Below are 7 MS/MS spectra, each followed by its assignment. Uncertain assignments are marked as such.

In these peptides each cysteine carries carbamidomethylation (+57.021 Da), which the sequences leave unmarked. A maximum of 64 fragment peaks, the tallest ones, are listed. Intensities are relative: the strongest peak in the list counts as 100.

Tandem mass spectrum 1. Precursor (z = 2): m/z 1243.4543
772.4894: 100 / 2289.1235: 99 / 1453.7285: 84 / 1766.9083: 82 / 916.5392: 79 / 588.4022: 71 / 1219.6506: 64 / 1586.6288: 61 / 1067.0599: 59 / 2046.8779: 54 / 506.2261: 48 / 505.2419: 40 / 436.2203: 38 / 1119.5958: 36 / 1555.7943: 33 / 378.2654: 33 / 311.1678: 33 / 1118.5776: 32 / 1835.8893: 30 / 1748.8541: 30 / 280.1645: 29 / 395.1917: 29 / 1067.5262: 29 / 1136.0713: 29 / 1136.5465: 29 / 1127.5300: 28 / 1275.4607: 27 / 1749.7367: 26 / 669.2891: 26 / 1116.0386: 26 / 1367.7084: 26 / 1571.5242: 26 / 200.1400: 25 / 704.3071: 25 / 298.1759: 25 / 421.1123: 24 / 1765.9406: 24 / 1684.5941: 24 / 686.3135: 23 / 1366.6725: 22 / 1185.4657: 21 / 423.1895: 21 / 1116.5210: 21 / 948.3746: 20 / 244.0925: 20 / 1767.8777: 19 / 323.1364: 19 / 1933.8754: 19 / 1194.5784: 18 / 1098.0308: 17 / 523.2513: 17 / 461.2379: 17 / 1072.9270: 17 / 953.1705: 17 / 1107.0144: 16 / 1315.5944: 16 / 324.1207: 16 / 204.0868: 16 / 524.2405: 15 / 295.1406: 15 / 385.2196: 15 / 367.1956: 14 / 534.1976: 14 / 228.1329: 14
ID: QDPVTYIS(+79.97)ET(+79.97)DEEDDFMCK(+4.03), 90%
Fragment annotation: 244.0925 (b2) | 311.1678 (y2) | 323.1364 (b3-H2O) | 324.1207 (b3-NH3) | 423.1895 (b4-NH3) | 523.2513 (b5-H2O) | 524.2405 (b5-NH3) | 686.3135 (b6-H2O) | 704.3071 (y5) | 948.3746 (y7) | 1072.9270 (y17-H3PO4²⁺) | 1275.4607 (y10-H3PO4) | 1571.5242 (y12-H3PO4) | 1684.5941 (b14-H3PO4)

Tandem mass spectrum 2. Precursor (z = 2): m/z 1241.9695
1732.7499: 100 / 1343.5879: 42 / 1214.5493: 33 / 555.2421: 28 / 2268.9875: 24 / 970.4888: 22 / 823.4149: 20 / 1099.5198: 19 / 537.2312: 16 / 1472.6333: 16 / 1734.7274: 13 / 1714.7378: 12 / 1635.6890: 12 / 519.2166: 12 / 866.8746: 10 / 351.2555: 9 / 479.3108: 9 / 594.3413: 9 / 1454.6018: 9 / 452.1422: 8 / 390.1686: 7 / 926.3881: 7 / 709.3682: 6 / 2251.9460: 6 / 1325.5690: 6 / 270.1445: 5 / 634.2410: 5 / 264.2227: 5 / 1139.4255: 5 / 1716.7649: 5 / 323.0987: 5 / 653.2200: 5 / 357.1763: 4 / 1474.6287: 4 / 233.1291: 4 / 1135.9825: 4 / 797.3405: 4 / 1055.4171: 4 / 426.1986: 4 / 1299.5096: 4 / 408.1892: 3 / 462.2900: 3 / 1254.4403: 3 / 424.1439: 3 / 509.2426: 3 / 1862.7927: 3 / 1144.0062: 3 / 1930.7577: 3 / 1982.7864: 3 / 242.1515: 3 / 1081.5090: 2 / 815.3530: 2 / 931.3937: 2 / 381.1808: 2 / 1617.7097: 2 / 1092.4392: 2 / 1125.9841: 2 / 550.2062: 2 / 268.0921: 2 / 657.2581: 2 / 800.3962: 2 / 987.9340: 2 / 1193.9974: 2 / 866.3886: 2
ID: LSS(+79.97)SS(+79.97)EPYEEDEFNDDQSIK(+4.03), 35%; LS(+79.97)SSS(+79.97)EPYEEDEFNDDQSIK(+4.03), 35%; LSSS(+79.97)S(+79.97)EPYEEDEFNDDQSIK(+4.03), 20%
Fragment annotation, taking the likeliest candidate: 264.2227 (y2) | 270.1445 (b3-H3PO4) | 351.2555 (y3) | 357.1763 (b4-H3PO4) | 390.1686 (int(EPY)) | 462.2900 (y4-NH3) | 479.3108 (y4) | 594.3413 (y5) | 653.2200 (b6-H3PO4) | 709.3682 (y6) | 823.4149 (y7) | 866.8746 (y14²⁺) | 931.3937 (y15²⁺) | 970.4888 (y8) | 1081.5090 (y9-H2O) | 1099.5198 (y9) | 1214.5493 (y10) | 1325.5690 (y11-H2O) | 1343.5879 (y11) | 1454.6018 (y12-H2O) | 1472.6333 (y12) | 1617.7097 (y13-H2O) | 1635.6890 (y13) | 1714.7378 (y14-H2O) | 1732.7499 (y14)

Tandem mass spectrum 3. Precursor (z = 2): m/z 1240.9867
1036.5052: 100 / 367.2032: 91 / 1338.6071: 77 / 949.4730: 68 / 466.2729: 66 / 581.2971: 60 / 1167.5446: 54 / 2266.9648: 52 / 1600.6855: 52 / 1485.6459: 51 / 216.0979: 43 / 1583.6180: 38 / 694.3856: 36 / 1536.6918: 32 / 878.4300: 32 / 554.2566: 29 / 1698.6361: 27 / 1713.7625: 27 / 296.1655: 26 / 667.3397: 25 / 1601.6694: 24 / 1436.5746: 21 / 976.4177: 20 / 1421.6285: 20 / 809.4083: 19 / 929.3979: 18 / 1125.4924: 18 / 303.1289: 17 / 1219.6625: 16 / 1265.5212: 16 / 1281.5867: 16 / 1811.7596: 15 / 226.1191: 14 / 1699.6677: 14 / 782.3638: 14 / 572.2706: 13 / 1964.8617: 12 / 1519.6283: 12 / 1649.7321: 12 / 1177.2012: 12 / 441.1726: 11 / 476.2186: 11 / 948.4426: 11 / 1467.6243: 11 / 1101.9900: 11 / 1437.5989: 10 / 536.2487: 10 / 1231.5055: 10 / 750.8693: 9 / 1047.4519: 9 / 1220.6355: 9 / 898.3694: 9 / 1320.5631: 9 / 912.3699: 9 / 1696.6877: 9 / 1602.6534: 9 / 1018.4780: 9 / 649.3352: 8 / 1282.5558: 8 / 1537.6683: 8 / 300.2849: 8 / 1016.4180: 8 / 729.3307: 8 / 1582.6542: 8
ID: SQSS(+79.97)SLLDM(+15.99)GNMSAS(+79.97)DLDVADR(+6.02), 50%; SQSSS(+79.97)LLDM(+15.99)GNMSAS(+79.97)DLDVADR(+6.02), 45%
Fragment annotation, taking the likeliest candidate: 216.0979 (b2) | 296.1655 (y2) | 303.1289 (b3) | 367.2032 (y3) | 466.2729 (y4) | 572.2706 (b6-H3PO4) | 581.2971 (y5) | 694.3856 (y6) | 809.4083 (y7) | 878.4300 (y8-H3PO4) | 898.3694 (b8) | 949.4730 (y9-H3PO4) | 976.4177 (y8) | 1036.5052 (y10-H3PO4) | 1047.4519 (y9) | 1167.5446 (y11-H3PO4) | 1265.5212 (y11) | 1281.5867 (y12-H3PO4) | 1338.6071 (y13-H3PO4) | 1436.5746 (y13) | 1485.6459 (y14-H3PO4) | 1519.6283 (y14-CH4SO) | 1583.6180 (y14) | 1600.6855 (y15-H3PO4) | 1698.6361 (y15) | 1713.7625 (y16-H3PO4) | 1811.7596 (y16)

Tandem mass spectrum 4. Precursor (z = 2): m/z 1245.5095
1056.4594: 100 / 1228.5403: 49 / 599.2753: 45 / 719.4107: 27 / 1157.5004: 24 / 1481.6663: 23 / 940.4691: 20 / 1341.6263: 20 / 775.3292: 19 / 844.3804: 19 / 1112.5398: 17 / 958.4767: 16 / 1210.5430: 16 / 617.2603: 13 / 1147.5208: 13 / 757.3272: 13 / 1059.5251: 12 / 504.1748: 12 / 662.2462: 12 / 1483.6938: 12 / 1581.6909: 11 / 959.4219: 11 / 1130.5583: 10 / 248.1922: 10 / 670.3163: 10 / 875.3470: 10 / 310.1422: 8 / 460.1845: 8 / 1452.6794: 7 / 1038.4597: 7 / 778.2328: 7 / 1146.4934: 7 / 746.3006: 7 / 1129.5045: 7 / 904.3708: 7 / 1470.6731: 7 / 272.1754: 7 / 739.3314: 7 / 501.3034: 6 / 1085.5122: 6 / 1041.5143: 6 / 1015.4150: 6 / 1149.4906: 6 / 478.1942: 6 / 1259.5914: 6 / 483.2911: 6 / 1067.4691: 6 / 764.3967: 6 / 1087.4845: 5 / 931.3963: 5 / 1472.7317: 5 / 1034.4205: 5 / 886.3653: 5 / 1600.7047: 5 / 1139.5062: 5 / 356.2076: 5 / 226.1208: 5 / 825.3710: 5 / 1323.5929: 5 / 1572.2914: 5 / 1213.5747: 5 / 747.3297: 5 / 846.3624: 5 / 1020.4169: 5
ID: SASS(+79.97)YSDIEEIATPDSSAPSS(+79.97)PK(+4.03), 30%; SAS(+79.97)SYSDIEEIATPDSSAPSS(+79.97)PK(+4.03), 20%; S(+79.97)ASSYSDIEEIATPDSSAPSS(+79.97)PK(+4.03), 15%; SASSYS(+79.97)DIEEIATPDSSAPSS(+79.97)PK(+4.03), 15%
Fragment annotation, taking the likeliest candidate: 248.1922 (y2) | 478.1942 (b5-H3PO4) | 501.3034 (y5-H3PO4) | 599.2753 (y5) | 670.3163 (y6) | 739.3314 (y7-H2O) | 778.2328 (b7) | 844.3804 (y8) | 958.4767 (y10-H3PO4) | 1038.4597 (y10-H2O) | 1056.4594 (y10) | 1059.5251 (y11-H3PO4) | 1130.5583 (y12-H3PO4) | 1139.5062 (y11-H2O) | 1157.5004 (y11) | 1210.5430 (y12-H2O) | 1228.5403 (y12) | 1341.6263 (y13) | 1452.6794 (y14-H2O) | 1470.6731 (y14) | 1581.6909 (y15-H2O)

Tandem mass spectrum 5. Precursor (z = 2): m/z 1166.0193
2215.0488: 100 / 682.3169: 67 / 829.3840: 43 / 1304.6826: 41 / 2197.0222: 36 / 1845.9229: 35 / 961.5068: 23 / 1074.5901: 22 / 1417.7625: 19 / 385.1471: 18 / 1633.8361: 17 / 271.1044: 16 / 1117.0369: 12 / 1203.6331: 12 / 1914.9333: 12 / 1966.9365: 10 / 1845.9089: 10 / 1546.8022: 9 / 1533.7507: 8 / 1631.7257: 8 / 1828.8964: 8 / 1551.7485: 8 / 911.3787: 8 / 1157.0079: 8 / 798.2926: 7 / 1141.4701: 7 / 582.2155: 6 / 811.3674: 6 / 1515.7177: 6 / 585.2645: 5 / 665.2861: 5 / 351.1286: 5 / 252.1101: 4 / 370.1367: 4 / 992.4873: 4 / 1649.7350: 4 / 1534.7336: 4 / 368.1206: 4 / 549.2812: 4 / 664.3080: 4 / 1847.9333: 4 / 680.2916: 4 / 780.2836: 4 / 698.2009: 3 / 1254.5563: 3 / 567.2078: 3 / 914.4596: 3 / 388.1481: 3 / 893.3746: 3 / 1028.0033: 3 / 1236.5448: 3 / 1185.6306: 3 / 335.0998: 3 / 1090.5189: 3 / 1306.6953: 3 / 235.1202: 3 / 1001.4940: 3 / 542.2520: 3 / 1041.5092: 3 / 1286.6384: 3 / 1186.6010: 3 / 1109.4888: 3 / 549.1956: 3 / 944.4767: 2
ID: SGSSS(+79.97)PDSEITELK(+4.03)FPSINHD, 75%; SGSS(+79.97)SPDSEITELK(+4.03)FPSINHD, 20%
Fragment annotation, taking the likeliest candidate: 252.1101 (int(NH)) | 271.1044 (y2) | 368.1206 (y3-NH3) | 385.1471 (y3) | 388.1481 (b5-H3PO4) | 549.2812 (int(PSINH)) | 585.2645 (y5) | 664.3080 (y6-H2O) | 665.2861 (y6-NH3) | 682.3169 (y6) | 698.2009 (b7) | 811.3674 (y7-H2O) | 829.3840 (y7) | 914.4596 (y16-H2O²⁺) | 944.4767 (y8-NH3) | 961.5068 (y8) | 1001.4940 (y18-H3PO4²⁺) | 1074.5901 (y9) | 1117.0369 (parent-H3PO4²⁺) | 1157.0079 (parent-H2O²⁺) | 1185.6306 (y10-H2O) | 1186.6010 (y10-NH3) | 1203.6331 (y10) | 1304.6826 (y11) | 1417.7625 (y12) | 1546.8022 (y13) | 1551.7485 (b15-H3PO4) | 1631.7257 (b15-H2O) | 1633.8361 (y14) | 1649.7350 (b15) | 1828.8964 (y16-NH3) | 1845.9229 (y16) | 1914.9333 (y17-H3PO4)

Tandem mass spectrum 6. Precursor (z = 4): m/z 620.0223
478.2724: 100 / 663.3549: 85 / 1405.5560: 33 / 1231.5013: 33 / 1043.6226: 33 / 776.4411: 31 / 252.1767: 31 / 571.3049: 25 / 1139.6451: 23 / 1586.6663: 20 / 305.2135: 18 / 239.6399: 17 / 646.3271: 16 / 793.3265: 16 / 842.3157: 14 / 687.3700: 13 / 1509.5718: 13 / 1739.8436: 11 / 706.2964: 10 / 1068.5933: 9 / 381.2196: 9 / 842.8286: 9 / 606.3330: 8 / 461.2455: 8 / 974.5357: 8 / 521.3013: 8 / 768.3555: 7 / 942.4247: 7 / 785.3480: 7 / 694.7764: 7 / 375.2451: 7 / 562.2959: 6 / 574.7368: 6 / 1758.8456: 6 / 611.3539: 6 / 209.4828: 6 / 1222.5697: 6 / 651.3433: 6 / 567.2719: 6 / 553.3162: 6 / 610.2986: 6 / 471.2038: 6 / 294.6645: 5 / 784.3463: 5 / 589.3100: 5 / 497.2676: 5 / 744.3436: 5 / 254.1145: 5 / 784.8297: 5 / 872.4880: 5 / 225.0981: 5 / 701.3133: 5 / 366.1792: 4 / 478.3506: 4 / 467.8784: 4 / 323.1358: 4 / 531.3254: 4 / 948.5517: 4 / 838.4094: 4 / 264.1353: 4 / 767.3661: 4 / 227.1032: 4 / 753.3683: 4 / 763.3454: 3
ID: SSPVNNHHS(+79.97)PGQT(+79.97)PTLGQPEAR(+6.02), 35%; SS(+79.97)PVNNHHSPGQT(+79.97)PTLGQPEAR(+6.02), 30%; S(+79.97)SPVNNHHSPGQT(+79.97)PTLGQPEAR(+6.02), 10%; SS(+79.97)PVNNHHS(+79.97)PGQTPTLGQPEAR(+6.02), 10%
Fragment annotation, taking the likeliest candidate: 227.1032 (int(PE)) | 239.6399 (y4²⁺) | 252.1767 (y2) | 254.1145 (b3-H2O) | 294.6645 (y5-H2O²⁺) | 381.2196 (y3) | 461.2455 (y4-NH3) | 478.2724 (y4) | 589.3100 (y5-NH3) | 606.3330 (y5) | 646.3271 (y6-NH3) | 663.3549 (y6) | 776.4411 (y7) | 842.3157 (b15-H2O²⁺) | 942.4247 (b9-H3PO4) | 974.5357 (y9) | 1405.5560 (b13-H3PO4) | 1586.6663 (y14-H2O)

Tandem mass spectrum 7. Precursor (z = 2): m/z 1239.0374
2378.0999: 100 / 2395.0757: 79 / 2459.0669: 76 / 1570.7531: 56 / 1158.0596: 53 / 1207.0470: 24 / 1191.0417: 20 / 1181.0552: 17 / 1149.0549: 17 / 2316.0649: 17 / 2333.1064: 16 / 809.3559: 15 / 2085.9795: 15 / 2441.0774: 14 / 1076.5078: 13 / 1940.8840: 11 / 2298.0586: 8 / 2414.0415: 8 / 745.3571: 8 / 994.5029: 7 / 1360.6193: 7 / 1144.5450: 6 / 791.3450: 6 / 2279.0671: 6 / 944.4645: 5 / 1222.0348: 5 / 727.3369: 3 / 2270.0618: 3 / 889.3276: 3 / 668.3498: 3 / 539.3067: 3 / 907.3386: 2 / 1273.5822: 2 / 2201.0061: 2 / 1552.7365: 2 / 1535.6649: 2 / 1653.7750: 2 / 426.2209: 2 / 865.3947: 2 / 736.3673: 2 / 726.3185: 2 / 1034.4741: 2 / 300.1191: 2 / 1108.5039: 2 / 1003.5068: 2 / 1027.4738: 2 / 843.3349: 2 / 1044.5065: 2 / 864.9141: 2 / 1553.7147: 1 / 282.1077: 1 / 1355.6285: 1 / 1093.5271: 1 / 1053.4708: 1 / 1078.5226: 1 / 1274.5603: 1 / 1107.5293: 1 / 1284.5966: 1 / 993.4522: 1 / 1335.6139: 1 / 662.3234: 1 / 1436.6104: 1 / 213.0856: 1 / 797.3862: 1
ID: EM(+15.99)DTAR(+6.02)T(+79.97)PLSEAEFEEIMNR(+6.02), 98%
Fragment annotation: 213.0856 (b2-CH4SO) | 426.2209 (y3) | 539.3067 (y4) | 662.3234 (b6-CH4SO) | 668.3498 (y5) | 726.3185 (b6) | 797.3862 (y6) | 809.3559 (b7-H3PO4) | 843.3349 (b7-CH4SO) | 889.3276 (b7-H2O) | 907.3386 (b7) | 944.4645 (y7) | 994.5029 (y17-H3PO4²⁺) | 1034.4741 (y17-H2O²⁺) | 1053.4708 (b9-CH4SO) | 1144.5450 (y9) | 1207.0470 (parent-CH4SO²⁺) | 1273.5822 (y10) | 1360.6193 (y11) | 1552.7365 (y13-H2O) | 1553.7147 (y13-NH3) | 1570.7531 (y13) | 1653.7750 (y14-H3PO4) | 2085.9795 (y17) | 2201.0061 (y18)

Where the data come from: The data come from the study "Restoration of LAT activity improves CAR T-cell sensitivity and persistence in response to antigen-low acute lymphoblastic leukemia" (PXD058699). The sample derives from Homo sapiens. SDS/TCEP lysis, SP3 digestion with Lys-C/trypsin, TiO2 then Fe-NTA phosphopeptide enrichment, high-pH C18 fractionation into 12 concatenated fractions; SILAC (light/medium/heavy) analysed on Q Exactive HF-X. The protein sample was treated with trypsin for digestion. MS instrument: Q Exactive HF-X. The software merged each recognised isotope cluster into one peak at charge 1.